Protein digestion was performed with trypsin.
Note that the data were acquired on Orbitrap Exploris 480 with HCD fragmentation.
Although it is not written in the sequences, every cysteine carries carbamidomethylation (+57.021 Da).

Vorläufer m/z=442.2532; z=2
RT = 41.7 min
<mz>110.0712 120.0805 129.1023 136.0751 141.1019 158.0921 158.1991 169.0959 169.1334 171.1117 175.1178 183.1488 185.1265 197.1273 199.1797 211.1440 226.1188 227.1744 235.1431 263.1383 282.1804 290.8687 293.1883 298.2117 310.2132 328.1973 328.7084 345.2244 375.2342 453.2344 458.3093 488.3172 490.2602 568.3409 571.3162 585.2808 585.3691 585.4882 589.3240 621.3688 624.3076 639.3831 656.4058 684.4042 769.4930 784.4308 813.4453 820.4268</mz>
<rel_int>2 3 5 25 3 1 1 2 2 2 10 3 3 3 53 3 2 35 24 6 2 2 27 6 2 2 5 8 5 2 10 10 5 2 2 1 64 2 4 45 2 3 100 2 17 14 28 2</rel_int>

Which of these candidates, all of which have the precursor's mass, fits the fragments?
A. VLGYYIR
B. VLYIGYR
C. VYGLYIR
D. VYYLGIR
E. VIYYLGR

Pick D, VYYLGIR. Match counts for b and y ions: 2 for A, 2 for B, 4 for C, 6 for D and 3 for E.

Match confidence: high
Interpreted peaks: y5 621.3688 | immonium Y 136.0751 | a2 235.1431 | y6 784.4308 | y4 458.3093 | y1 175.1178 | y3 345.2244 | b2 263.1383 | y3-NH3 328.1973 | y1-NH3 158.0921
Probable co-eluting peptide: IIAPLVTR, 2+, precursor 441.79. Ions: b2 227.1744 | b3 298.2117 | y3 375.2342 | y4 488.3172 | y5 585.3691 | y6 656.4058 | y7 769.4930